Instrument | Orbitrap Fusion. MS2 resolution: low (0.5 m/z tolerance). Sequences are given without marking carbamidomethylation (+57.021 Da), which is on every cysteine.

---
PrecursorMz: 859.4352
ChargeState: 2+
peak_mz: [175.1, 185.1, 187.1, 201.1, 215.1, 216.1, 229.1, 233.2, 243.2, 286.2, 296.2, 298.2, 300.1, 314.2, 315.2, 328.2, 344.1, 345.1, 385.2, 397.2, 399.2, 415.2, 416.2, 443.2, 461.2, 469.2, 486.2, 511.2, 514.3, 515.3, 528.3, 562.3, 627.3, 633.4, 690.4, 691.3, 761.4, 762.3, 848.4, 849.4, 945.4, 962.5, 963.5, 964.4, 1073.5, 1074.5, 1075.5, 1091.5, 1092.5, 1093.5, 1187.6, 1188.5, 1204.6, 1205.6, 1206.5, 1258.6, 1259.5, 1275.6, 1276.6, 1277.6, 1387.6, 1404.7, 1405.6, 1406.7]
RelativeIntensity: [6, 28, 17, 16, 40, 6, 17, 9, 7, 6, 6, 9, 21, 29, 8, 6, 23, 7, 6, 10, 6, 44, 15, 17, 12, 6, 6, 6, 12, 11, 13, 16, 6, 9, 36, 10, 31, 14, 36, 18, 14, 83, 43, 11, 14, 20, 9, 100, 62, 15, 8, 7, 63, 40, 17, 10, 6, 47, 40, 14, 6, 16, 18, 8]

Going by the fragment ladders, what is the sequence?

Precursor at m/z 859.4352 and 2+, hence neutral mass 1716.856 Da.

Beginning at water plus a proton (19.018), read the y ions from the C-terminus:
y 185.1: +166.1 = a stretch of undetermined residues
y 298.2: +113.1 = L/I
y 461.2: +163.0 = Y
y 562.3: +101.1 = T
y 633.4: +71.1 = A
y 690.4: +57.0 = G
y 761.4: +71.0 = A
y 848.4: +87.0 = S
y 962.5: +114.1 = N
y 1091.5: +129.0 = E
y 1204.6: +113.1 = L/I
y 1275.6: +71.0 = A
y 1404.7: +129.1 = E
MH+ - last y ion: 313.2 = a stretch of undetermined residues

b series read N-terminus first; origin at a proton (1.007):
b2 215.1: +214.1 = possibly D + V, or L/I + T (order not shown)
b3 314.2: +99.1 = V
b4 443.2: +129.0 = E
b5 514.3: +71.1 = A
b6 627.3: +113.0 = L/I

From these steps alone: (214.1 Da)VEALENSAGATYL(166.1 Da). Each L may be isoleucine.

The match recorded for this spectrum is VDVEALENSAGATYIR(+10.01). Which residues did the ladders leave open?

The gap of 214.1 is VD, calculated 214.095.
The gap of 166.1 is R(+10.01), calculated 166.109.
Whole peptide: calculated 1716.856 Da, measured 1716.856.

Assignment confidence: 0.99
Peak annotations: 185.1 y1, 187.1 a2, 215.1 b2, 286.2 a3, 296.2 b3-H2O, 298.2 y2, 314.2 b3, 415.2 a4, 443.2 b4, 461.2 y3, 486.2 a5, 514.3 b5, 562.3 y4, 627.3 b6, 633.4 y5, 690.4 y6, 691.3 y6+i, 761.4 y7, 762.3 y7+i, 848.4 y8, 849.4 y8+i, 945.4 y9-NH3, 962.5 y9, 963.5 y9+i, 1073.5 y10-H2O, 1074.5 y10-NH3, 1075.5 y10-NH3+i, 1091.5 y10, 1092.5 y10+i, 1187.6 y11-NH3, 1188.5 y11-NH3+i, 1204.6 y11, 1205.6 y11+i, 1258.6 y12-NH3, 1259.5 y12-NH3+i, 1275.6 y12, 1276.6 y12+i, 1387.6 y13-NH3, 1404.7 y13